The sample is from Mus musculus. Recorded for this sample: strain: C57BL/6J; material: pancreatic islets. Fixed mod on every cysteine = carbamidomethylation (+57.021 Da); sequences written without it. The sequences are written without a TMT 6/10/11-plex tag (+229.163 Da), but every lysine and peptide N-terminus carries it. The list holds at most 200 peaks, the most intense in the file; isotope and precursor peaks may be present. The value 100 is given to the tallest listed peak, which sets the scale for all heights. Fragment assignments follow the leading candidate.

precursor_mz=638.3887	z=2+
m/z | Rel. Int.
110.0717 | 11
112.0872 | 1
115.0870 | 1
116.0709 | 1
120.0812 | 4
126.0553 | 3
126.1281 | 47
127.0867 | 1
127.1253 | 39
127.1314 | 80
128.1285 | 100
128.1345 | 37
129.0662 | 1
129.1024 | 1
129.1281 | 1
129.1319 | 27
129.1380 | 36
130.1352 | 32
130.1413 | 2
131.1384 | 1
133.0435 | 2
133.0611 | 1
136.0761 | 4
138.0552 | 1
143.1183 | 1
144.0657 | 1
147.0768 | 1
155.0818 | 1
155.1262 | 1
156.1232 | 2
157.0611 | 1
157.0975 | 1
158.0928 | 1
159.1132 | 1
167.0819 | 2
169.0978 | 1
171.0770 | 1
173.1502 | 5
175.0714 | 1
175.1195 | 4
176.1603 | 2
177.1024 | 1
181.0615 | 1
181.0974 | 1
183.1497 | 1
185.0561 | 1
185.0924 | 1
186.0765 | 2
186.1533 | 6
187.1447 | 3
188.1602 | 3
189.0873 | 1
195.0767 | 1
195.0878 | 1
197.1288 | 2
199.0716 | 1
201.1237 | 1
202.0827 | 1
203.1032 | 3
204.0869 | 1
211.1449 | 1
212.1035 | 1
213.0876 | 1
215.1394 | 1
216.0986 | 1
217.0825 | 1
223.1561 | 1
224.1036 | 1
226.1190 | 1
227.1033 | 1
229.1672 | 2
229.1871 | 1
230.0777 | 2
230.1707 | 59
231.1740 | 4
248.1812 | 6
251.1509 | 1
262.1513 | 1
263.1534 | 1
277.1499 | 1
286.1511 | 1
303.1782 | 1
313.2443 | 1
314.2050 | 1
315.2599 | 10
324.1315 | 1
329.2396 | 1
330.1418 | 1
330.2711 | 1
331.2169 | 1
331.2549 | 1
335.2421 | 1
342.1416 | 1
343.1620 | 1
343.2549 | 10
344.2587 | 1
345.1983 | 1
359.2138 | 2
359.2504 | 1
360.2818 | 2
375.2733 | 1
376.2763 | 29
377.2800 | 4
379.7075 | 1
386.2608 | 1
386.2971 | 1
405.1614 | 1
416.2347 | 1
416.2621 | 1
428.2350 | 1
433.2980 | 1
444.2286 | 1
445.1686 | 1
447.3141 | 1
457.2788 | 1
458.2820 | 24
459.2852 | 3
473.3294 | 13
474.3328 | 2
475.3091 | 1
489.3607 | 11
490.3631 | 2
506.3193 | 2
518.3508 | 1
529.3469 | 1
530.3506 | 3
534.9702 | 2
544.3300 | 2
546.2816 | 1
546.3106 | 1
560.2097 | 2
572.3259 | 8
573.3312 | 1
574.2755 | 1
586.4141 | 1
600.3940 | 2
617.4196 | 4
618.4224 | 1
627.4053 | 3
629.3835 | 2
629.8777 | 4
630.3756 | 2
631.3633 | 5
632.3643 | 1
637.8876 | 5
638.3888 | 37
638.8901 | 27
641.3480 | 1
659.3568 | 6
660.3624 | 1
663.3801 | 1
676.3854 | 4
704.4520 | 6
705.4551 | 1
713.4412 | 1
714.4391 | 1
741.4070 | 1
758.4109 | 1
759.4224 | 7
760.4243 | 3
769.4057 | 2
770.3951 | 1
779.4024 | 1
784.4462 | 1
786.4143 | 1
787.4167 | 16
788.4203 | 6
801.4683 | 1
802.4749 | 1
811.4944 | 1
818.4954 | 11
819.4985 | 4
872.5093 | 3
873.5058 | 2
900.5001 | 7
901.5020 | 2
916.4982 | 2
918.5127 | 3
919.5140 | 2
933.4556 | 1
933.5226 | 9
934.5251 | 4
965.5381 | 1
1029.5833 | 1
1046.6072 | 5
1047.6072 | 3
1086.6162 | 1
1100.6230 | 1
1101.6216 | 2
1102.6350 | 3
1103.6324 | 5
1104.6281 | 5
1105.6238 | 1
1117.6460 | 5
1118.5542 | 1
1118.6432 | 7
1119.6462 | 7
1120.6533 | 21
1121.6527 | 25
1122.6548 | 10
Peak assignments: tag reporter 126.1281; tag reporter 127.1253; tag reporter 127.1314; tag reporter 128.1285; tag reporter 128.1345; tag reporter 129.1281; tag reporter 129.1319; tag reporter 129.1380; tag reporter 130.1352; tag reporter 130.1413; tag reporter 131.1384; cleaved tag 230.1707; cleaved tag 13C 231.1740; a1 315.2599; internal-NSQ 330.1418; b1 343.2549; b1 13C 344.2587; y1-NH3 359.2504; y1 376.2763; y1 13C 377.2800; internal-N[Deamidated]NSQ 445.1686; b2 458.2820; b2 13C 459.2852; y2 489.3607; y2 13C 490.3631; a3 544.3300; b3 572.3259; b3 13C 573.3312; y3-NH3 600.3940; y3 617.4196; y3 13C 618.4224; precursor-H2O²⁺ 629.3835; precursor-NH3²⁺ 629.8777; precursor-NH3²⁺ 13C 630.3756; a4 631.3633; a4 13C 632.3643; precursor²⁺ 638.3888; precursor²⁺ 13C 638.8901; b4-H2O 641.3480; b4 659.3568; b4 13C 660.3624; y4 704.4520; y4 13C 705.4551; a5 759.4224; a5 13C 760.4243; b5-H2O 769.4057; b5-NH3 770.3951; b5 787.4167; b5 13C 788.4203; y5-NH3 801.4683; y5-NH3 13C 802.4749; y5 818.4954; y5 13C 819.4985; a6 872.5093; a6 13C 873.5058; b6 900.5001; b6 13C 901.5020; y6-NH3 916.4982; y6 933.5226; y6 13C 934.5251
Candidate: LN[Deamidated]NSQIK (confidence 0.99)
Modifications: deamidation on N2
Molecular formula: C50[13C]8H100N12[15N]2O17
Cleavages seen: 6 of 6
Source protein: Lysosome-associated membrane glycoprotein 2 (Lamp2, P17047)
Taxon: Mus musculus